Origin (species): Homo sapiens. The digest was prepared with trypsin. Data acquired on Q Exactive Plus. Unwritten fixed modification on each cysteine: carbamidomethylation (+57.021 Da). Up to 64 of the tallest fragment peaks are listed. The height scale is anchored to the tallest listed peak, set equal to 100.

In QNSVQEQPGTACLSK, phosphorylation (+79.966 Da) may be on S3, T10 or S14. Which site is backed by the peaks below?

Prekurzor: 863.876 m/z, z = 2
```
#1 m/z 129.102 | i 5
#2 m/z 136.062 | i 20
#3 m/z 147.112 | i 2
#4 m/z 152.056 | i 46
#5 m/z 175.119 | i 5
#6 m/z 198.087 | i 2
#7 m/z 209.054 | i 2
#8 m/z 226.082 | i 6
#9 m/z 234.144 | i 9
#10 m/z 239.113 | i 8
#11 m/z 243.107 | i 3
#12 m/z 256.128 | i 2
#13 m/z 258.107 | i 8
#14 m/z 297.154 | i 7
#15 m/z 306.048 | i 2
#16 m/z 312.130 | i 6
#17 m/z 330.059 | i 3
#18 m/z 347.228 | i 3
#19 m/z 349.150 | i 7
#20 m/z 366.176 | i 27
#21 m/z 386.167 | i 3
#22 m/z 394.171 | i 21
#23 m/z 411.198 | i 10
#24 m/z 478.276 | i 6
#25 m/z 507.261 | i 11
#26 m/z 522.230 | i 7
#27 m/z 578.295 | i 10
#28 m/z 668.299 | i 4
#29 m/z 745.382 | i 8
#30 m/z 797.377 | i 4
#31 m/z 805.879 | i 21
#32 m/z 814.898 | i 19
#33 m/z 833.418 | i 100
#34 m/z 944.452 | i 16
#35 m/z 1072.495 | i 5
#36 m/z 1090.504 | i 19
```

S3 carries the modification: QNS[+79.9663]VQEQPGTACLSK. For y8 at 833.418 and y10 at 1090.504, S3 gives a match and placement on T10 gives none. S3, not S14, is consistent with y4 at 507.261, y8 at 833.418 and y10 at 1090.504.

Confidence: very high, 99%
Peak annotations: 129.102: y1-H2O | 147.112: y1 | 226.082: b2-NH3 | 234.144: y2 | 243.107: b2 | 256.128: int. PGT | 258.107: int. QE | 312.130: b3-H3PO4 | 347.228: y3 | 386.167: int. QEQ | 411.198: b4-H3PO4 | 507.261: y4 | 578.295: y5 | 668.299: b6-H3PO4 | 833.418: y8 | 944.452: y9-NH3 | 1072.495: y10-H2O | 1090.504: y10